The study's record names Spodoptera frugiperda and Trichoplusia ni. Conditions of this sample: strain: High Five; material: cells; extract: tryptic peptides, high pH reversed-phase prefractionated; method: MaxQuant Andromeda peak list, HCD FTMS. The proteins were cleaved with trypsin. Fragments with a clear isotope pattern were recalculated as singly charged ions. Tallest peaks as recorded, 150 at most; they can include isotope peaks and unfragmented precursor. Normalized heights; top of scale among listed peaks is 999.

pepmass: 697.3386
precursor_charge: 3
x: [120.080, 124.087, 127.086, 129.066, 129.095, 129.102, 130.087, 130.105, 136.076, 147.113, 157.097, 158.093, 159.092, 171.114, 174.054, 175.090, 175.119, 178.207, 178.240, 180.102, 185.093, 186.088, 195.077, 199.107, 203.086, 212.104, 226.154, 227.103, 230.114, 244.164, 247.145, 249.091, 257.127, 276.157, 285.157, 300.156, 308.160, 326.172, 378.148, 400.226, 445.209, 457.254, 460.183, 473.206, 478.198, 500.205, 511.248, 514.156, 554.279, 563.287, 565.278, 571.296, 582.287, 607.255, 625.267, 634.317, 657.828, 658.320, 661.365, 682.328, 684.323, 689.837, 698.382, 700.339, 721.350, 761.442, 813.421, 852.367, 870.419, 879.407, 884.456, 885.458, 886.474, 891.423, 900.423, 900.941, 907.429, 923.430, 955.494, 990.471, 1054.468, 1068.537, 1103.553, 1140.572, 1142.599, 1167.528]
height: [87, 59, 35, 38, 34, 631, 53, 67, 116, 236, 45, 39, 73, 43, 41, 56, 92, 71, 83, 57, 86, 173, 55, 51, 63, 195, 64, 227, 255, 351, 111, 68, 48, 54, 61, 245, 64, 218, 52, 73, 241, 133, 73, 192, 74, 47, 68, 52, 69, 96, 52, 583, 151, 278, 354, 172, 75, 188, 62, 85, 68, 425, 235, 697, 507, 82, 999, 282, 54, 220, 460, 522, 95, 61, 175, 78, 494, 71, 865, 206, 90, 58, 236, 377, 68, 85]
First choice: TQM[+15.9949]TFPEVGQAALENGPQR
Probability: 99%
Modifications: oxidation on M3
Formula: C88H140N26O31S
Precursor error: +2.0 ppm
Backbone bonds with an ion: 12 of 18
Protein's organism: Trichoplusia ni
Neutral mass: 2088.994 Da
Peaks accounted for:
| m/z | ion |
|---|---|
| 175.119 | y(1) |
| 400.226 | y(3) |
| 457.254 | y(4) |
| 571.296 | y(5) |
| 700.339 | y(6) |
| 813.421 | y(7) |
| 884.456 | y(8) |
| 955.494 | y(9) |
| 1140.572 | y(11) |
| 230.114 | b(2) |
| 478.198 | b(4) |
| 625.267 | b(5) |
| 158.093 | y(1)-17 |
| 682.328 | y(6)-18 |
| 212.104 | b(2)-18 |
| 460.183 | b(4)-18 |
| 607.255 | b(5)-18 |
| 658.320 | b(6)-64 |
| 257.127 | internal GQA |
| 285.157 | internal VGQ |
| 308.160 | internal PEV-18 |
| 326.172 | internal PEV |
| 511.248 | internal PEVGQ |
| 582.287 | internal PEVGQA |
| 120.080 | immonium F |